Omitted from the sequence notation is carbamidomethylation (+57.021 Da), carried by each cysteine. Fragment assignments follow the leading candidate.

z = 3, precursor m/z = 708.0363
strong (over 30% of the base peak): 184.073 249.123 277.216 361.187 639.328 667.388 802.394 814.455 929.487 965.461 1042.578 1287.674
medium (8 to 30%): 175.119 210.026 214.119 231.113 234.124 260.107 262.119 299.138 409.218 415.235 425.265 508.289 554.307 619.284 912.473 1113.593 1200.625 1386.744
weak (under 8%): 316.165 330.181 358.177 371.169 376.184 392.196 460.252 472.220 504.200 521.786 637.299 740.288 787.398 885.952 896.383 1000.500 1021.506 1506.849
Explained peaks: [(175.119, "y1 +R"), (425.265, "y3 +HL"), (554.307, "y4 +E"), (667.388, "y5 +I"), (814.455, "y6 +F"), (929.487, "y7 +N(deam)"), (1042.578, "y8 +L"), (521.786, "y8(2+)"), (1113.593, "y9 +A"), (1200.625, "y10 +S"), (1287.674, "y11 +S"), (1386.744, "y12 +V"), (376.184, "b3 +EFV"), (637.299, "b5 +NF"), (912.473, "y7-17"), (358.177, "b3-18"), (472.220, "b4-18"), (619.284, "b5-18"), (249.123, "a2"), (214.119, "int(VN)"), (234.124, "int(NF-28)"), (262.119, "int(NF)"), (361.187, "int(FVN)")]
Peptide: EFVNFVVSSALN(deam)FIEHLR (secure, 99%)
Modified residues: deamidation on N12 | Elemental formula: C99H148N24O28 | Backbone bonds with an ion: 13 of 17 | Taxon: Salmo salar | Neutral mass: 2121.087 Da

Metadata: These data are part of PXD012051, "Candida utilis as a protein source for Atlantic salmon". The biological material was derived from Salmo salar. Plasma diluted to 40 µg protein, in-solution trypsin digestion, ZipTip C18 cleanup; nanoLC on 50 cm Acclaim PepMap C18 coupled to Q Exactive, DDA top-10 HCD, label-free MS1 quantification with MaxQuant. Sample conditions: material: blood plasma. The protease used was trypsin. The instrument in this experiment was Q Exactive.